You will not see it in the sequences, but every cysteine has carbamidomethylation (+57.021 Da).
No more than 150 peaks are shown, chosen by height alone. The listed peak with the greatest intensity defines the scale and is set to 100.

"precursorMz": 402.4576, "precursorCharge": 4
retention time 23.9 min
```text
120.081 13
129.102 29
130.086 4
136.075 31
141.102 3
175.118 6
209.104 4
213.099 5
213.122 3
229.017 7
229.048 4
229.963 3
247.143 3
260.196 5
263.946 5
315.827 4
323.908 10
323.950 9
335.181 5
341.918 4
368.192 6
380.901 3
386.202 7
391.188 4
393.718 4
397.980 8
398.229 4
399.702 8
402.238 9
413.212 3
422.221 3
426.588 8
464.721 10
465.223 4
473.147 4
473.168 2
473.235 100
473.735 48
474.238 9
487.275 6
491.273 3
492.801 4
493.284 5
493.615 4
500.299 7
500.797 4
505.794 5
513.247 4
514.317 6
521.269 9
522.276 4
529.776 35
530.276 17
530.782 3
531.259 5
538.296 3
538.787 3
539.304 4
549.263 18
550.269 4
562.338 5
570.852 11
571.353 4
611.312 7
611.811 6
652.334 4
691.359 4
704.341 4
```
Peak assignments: y2 213.099, y5 513.247, y6^2 335.181, y7^2 399.702, y8^2 473.235, y8^3 315.827, y9^2 529.776, y10^2 611.312, y12^2 704.341, b4 386.202, b5 549.263, y6-NH3 652.334, y7-NH3^2 391.188, y8-NH3^2 464.721, y9-NH3^2 521.269, b3-H2O^2 120.081, b4-H2O 368.192, b5-H2O 531.259, b9-H2O^2 538.787, immonium Y 136.075, y8-NH3^2+i 465.223, y8^2+i 473.735, y8^2+2i 474.238, y9^2+i 530.276, y9^2+2i 530.782, b5+i 550.269, y10^2+i 611.811
Likeliest peptide: KAGEYIFERGSRHG (99%)
Modified residues: none
Chemical formula: C70H107N23O21
Precursor error: +0.1 ppm
Bond coverage: 8 of 13
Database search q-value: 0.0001
From protein: Methylmalonate-semialdehyde/malonate-semialdehyde dehydrogenase [acylating], mitochondrial (ALDH6A1, Q02252)
Protein positions: 264-277
Neutral mass: 1605.801 Da
Residues whose order the peaks leave open: K1-A2, G3-E4, G10-R12, H13-G14

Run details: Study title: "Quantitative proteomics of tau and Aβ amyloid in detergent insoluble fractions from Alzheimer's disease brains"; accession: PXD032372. Sample: Homo sapiens. Experimental condition: material: frontal cortex; clinical group: Alzheimer's disease. The digesting enzyme was Lys-N. Measured on Orbitrap Eclipse (HCD).